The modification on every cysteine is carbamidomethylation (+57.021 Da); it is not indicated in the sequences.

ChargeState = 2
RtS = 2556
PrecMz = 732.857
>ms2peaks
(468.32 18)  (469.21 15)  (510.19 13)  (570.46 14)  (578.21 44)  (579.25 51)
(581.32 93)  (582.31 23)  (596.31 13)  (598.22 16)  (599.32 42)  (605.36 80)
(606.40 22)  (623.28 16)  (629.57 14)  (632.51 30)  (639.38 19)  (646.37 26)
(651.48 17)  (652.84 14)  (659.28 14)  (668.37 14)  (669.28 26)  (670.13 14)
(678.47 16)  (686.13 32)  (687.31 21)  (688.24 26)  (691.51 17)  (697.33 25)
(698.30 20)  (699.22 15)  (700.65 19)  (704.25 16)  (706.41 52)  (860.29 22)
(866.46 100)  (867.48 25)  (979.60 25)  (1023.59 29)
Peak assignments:
- y(5), 605.36
- y(6) +T, 706.41
- y(7) +C, 866.46
- y(8) +L, 979.60
- y(11)²⁺ +LEN, 668.37
- b(5), 599.32
- b(7) +CT, 860.29
- b(4)-H2O, 468.32
- b(5)-H2O, 581.32
- y(5)+i, 606.40
- y(7)+i, 867.48
Hits:
#1 ELENLCTPIM[+15.9949]TK (confidence 90%)
Mods: oxidation on M10; Theoretical neutral mass: 1463.7000 Da; Neutral mass: 1463.699 Da

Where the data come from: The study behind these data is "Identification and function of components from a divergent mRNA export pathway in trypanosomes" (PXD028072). Organism of origin: Trypanosoma cruzi Dm28c. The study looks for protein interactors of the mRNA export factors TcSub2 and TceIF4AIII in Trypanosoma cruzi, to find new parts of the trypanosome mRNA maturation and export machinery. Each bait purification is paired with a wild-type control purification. Recorded for this sample: strain: Dm28c; genotype: wild type. The digest was prepared with trypsin. The instrument used was LTQ Orbitrap XL ETD. The fragment scans are low resolution (about ±0.5 m/z).